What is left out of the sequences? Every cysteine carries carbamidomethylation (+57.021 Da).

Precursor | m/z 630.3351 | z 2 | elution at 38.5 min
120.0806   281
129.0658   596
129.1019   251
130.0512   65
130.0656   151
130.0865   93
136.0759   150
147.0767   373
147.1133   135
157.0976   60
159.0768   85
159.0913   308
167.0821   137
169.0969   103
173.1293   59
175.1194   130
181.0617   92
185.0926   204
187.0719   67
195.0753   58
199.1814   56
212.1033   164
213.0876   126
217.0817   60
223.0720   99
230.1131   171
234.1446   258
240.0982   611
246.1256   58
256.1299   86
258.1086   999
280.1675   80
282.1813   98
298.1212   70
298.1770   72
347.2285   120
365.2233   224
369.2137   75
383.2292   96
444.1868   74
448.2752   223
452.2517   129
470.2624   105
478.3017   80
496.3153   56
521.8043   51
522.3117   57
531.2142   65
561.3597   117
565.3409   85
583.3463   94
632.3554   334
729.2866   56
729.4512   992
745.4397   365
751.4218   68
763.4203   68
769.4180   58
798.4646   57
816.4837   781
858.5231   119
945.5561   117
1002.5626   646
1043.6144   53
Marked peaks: y1 147.1133 | y2 234.1446 | y3 347.2285 | y4 448.2752 | y5 561.3597 | y7 729.4512 | y7++ 365.2233 | y8 816.4837 | y9 1002.5626 | b1 130.0512 | b2 258.1086 | b3 444.1868 | b4 531.2142 | y1-H2O 129.1019 | y1-NH3 130.0865 | y8-H2O 798.4646 | b2-H2O 240.0982 | a2 230.1131 | int SP-CO 157.0976 | int SP-H2O 167.0821 | int PA 169.0969 | int SP 185.0926 | int SPA 256.1299 | int PAL 282.1813 | int SPAL 369.2137 | int PALT 383.2292 | int PALTI 496.3153 | int PALTIS 583.3463 | imm(W) 159.0913
Candidate: (ac)-SQWSPALTISK, 0.90
Mods: acetylation on the N-terminus | Precursor mass error: -0.1 ppm | Bonds covered: 9 of 10 | Precursor neutral mass: 1258.656 Da

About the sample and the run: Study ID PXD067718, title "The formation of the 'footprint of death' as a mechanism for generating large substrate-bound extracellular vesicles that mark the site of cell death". Sample from Homo sapiens. Sample conditions: strain: A431; treatment: BH3-mimetic cocktail (ABT-737 plus S63845); dose: 2.5 µM ABT-737, 0.5 µM S63845. Digestion protease: trypsin. Peptides were fragmented with HCD and the spectra were recorded on Orbitrap Eclipse.